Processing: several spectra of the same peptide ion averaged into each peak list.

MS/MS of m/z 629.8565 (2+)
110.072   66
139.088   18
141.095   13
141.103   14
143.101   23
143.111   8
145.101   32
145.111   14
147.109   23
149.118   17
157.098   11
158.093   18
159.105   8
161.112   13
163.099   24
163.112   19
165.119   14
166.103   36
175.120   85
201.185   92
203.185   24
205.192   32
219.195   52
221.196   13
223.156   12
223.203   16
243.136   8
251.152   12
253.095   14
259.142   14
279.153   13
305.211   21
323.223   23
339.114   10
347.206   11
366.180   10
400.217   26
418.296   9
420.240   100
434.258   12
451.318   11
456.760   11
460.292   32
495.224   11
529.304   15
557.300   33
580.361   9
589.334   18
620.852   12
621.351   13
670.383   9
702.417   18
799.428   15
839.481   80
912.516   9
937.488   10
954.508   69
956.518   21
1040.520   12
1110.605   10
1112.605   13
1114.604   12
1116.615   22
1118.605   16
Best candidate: [iTRAQ8plex]-DHIELATR - 99%
Molecular formula: C47[13C]7H91N16[15N]O17; Calculated mass: 1257.6984 Da; Cleavages seen: 6 of 7; Protein: Anaerobic glycerol-3-phosphate dehydrogenase subunit C (glpC, P0A996)
Interpreted peaks: 110.072 = Imm-H; 158.093 = y1-NH3; 175.120 = y1; 223.156 = HI-CO internal; 243.136 = IE internal; 251.152 = HI internal; 259.142 = y2-NH3; 305.211 = cleaved tag; 347.206 = y3; 400.217 = b4^2; 420.240 = b1; 456.760 = b5^2; 460.292 = y4; 529.304 = a2; 557.300 = b2; 589.334 = y5; 620.852 = prec-H2O^2; 621.351 = prec-NH3^2; 670.383 = b3; 702.417 = y6; 799.428 = b4; 839.481 = y7; 912.516 = b5

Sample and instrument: Sample from Escherichia coli. Dissociation method: HCD.